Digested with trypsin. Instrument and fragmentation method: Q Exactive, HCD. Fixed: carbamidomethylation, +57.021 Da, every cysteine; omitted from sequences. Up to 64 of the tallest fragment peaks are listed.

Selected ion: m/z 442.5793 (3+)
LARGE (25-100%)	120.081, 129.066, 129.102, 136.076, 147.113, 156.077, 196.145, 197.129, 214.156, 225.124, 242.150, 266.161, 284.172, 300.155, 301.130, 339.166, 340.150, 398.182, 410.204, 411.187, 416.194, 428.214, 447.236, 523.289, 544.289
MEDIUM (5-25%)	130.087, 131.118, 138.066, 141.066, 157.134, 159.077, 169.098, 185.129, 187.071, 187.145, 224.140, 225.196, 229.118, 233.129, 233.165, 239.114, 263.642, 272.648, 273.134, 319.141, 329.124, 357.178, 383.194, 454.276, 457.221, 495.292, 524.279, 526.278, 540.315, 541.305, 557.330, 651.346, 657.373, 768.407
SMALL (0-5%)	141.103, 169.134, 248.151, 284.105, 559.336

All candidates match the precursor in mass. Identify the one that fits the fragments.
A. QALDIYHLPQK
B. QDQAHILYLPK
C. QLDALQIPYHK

QLDALQIPYHK, choice C.

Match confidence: 0.99
Peak identities: 284.17 (y2); 544.29 (y4); 410.20 (b4-H2O); 266.16 (y2-H2O); 398.18 (PYH internal); 301.13 (YH internal); 129.10 (y1-H2O); 242.15 (b2); 339.17 (b3-H2O); 340.15 (b3-NH3); 411.19 (b4-NH3); 428.21 (b4); 147.11 (y1); 225.12 (b2-NH3); 136.08 (immonium Y); 523.29 (b5-H2O); 300.16 (LDA internal); 214.16 (a2); 447.24 (y3); 651.35 (b6-H2O); 130.09 (y1-NH3); 657.37 (y5); 187.07 (DA internal); 159.08 (DA-CO internal); 224.14 (b2-H2O); 157.13 (AL-CO internal); 768.41 (y6-NH3); 526.28 (y4-H2O); 229.12 (LD internal); 272.65 (y4++); 541.31 (b5); 357.18 (b3); 185.13 (AL internal); 273.13 (YH-CO internal)